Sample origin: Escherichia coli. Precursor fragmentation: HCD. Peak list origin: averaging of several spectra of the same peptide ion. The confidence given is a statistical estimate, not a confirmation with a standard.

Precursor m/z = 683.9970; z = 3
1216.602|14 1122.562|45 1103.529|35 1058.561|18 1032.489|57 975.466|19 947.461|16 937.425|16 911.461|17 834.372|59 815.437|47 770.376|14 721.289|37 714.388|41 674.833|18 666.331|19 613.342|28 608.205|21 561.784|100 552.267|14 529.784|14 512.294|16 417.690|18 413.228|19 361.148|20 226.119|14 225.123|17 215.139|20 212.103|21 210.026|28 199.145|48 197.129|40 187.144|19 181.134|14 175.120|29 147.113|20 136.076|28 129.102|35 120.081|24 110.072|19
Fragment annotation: [(175.120, "y1 +R"), (413.228, "y3 +TH"), (512.294, "y4 +V"), (613.342, "y5 +T"), (714.388, "y6 +T"), (815.437, "y7 +T"), (975.466, "y8 +C[+57.0215]"), (1032.489, "y9 +G"), (1103.529, "y10 +A"), (552.267, "y10 2+"), (1216.602, "y11 +L"), (608.205, "b5"), (721.289, "b6 +L"), (834.372, "b7 +L"), (947.461, "b8 +L"), (770.376, "b7-CH4SO"), (110.072, "H immonium")]
Candidates, best first:
1. PM[+15.9949]SM[+15.9949]ELLLAGC[+57.0215]TTTVTHR [0.99]
Formula: C84H144N24O29S3
Matched intensity: 44%
Bonds covered: 12 of 17